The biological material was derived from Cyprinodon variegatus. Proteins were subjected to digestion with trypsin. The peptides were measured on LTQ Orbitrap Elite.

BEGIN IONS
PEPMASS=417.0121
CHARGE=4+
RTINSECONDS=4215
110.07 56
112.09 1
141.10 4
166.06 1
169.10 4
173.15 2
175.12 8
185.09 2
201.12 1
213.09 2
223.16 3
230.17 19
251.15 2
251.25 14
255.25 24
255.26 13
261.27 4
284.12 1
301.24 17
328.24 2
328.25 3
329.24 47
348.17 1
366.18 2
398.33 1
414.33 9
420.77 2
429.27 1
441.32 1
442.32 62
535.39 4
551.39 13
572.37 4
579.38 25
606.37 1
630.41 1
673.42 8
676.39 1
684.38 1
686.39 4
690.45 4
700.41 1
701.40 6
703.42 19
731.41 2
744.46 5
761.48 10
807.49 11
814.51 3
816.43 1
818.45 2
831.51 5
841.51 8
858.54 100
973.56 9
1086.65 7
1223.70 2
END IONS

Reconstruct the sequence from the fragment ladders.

Precursor neutral mass is 1664.019 Da (m/z 417.0121, charge state 4+).

For the y series, read from the C-terminus and start from water plus a proton (19.018):
y1 175.12: +156.10 = R
y ion 690.45: +515.33 = an unread stretch
y ion 761.48: +71.03 = A
y ion 858.54: +97.06 = P
y ion 973.56: +115.02 = D
y ion 1086.65: +113.09 = L/I
y ion 1223.70: +137.05 = H
Final y -> MH+: 441.33 = possibly L/I + V, after taking off the terminal +229.16

b series, reading in from the N-terminus, initial value a proton (1.007):
b1 329.24: +328.23 = V with the terminal +229.16
b2 442.32: +113.08 = L/I
b3 579.38: +137.06 = H
b5 807.49: +228.11 = possibly D + L/I, or E + V, or M + P

These steps get as far as [TMT6plex]-VLHLDPA<515.33>R, leaving the gaps open. Any L could be I.

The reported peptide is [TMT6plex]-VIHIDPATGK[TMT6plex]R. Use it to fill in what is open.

Gap 515.33 -> TGK[TMT6plex] (515.327)
Peptide mass: 1664.014 Da (calculated).

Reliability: 99%
Labelled peaks:
imm H: 110.07
imm R-NH3: 112.09
int(PA-CO): 141.10
int(PA): 169.10
y1: 175.12
int(DP-CO): 185.09
int(DP): 213.09
int(IH-CO): 223.16
whole tag: 230.17
int(IH): 251.15
int(DPA): 284.12
a1: 301.24
b1: 329.24
int(HID): 366.18
a2: 414.33
y6-H2O++: 420.77
b2: 442.32
a3: 551.39
y3-NH3: 572.37
b3: 579.38
y4-NH3: 673.42
y4: 690.45
y5-NH3: 744.46
y5: 761.48
b5: 807.49
y6-NH3: 841.51
y6: 858.54
y7: 973.56
y8: 1086.65
y9: 1223.70